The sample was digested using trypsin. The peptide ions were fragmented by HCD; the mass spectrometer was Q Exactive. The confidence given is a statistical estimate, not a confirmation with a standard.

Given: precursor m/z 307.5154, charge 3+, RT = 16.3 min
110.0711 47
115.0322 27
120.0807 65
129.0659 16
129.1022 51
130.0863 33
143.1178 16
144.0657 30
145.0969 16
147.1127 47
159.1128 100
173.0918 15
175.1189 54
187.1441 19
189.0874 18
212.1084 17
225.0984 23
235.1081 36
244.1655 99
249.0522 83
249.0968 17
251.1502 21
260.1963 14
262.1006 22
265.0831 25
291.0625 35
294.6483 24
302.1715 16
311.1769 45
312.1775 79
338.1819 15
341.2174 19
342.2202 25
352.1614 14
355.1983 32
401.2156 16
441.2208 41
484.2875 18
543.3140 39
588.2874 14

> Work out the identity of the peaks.
147.1127 is y1 | 260.1963 is y2 | 484.2875 is y4 | 311.1769 is y5++ | 129.1022 is y1-H2O | 130.0863 is y1-NH3 | 302.1715 is y5-H2O++ | 159.1128 is a2 | 338.1819 is internal-IHS | 110.0711 is H immonium

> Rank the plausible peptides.
SVIHSHIK
How sure: 0.99

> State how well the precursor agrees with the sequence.
The calculated m/z is 307.5153, so the error is +0.5 ppm.

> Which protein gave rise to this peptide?
Gamma-interferon-inducible protein 16 (IFI16, Q16666, Homo sapiens), residues 752 to 759.

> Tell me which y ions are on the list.
y1, y2, y4 and y5.